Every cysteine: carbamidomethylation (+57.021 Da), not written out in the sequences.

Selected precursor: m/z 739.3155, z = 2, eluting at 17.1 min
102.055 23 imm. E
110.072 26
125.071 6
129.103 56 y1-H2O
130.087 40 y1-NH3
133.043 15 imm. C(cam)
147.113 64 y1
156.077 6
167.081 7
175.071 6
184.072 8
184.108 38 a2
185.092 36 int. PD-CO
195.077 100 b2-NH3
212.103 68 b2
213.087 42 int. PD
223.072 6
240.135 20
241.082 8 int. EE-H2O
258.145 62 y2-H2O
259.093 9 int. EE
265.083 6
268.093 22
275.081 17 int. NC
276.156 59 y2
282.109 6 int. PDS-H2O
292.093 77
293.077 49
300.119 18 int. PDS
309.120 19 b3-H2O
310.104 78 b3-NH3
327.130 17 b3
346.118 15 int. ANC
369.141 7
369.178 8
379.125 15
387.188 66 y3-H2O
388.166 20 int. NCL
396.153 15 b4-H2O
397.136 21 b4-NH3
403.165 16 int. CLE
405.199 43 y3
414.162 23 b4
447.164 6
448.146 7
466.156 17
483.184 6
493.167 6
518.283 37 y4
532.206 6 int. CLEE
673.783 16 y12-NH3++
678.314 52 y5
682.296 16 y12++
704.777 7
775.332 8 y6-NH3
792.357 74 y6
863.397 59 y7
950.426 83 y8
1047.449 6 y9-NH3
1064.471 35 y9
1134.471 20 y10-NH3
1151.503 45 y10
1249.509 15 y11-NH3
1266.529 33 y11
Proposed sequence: NPDSNSANCLEEK, very high
Formula: C57H92N18O26S
Intensity explained: 83%
Cleavages seen: 12 of 12
From protein: Serglycin (SRGN, P10124)
Residues: 41-53
Organism: Homo sapiens
Precursor neutral mass: 1476.616 Da
Residues whose order the peaks leave open: none

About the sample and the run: Taxonomy: Homo sapiens. Fragmentation mode: HCD.